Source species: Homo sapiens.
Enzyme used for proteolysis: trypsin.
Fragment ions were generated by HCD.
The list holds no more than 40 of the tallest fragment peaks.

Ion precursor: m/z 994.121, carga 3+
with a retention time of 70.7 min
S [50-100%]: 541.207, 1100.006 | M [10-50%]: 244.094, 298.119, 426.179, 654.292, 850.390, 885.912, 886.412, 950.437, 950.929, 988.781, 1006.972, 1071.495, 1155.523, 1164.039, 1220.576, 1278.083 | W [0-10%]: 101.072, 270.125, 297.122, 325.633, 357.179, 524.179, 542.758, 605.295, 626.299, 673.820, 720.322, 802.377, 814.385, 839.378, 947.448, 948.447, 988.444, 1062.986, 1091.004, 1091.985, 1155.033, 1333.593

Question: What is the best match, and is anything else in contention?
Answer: (-17.03)-QWQDLQGEIEAHTDVYHNLDENSQK - 0.99

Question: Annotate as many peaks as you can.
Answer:
1100.01 → y19^2
541.21 → b4
1155.52 → y20-17^2
1164.04 → y20^2
426.18 → b3
1006.97 → y17^2
988.78 → prec-17^3 M+1
654.29 → b5
886.41 → y15^2 M+1
1278.08 → y22^2
244.09 → internal QD
1220.58 → y21^2
1071.50 → y18^2
850.39 → y14^2
885.91 → y15^2
298.12 → b2
950.44 → y16^2
605.30 → y5
988.44 → prec-17^3
673.82 → y11^2
1155.03 → y20-18^2
1091.00 → y19-18^2
626.30 → a5
720.32 → y6
270.13 → a2
524.18 → b4-17
542.76 → y9^2
948.45 → y8 M+1
947.45 → y8
357.18 → internal QDL
1062.99 → y18-17^2
839.38 → b7
1333.59 → y23-17^2
101.07 → immonium Q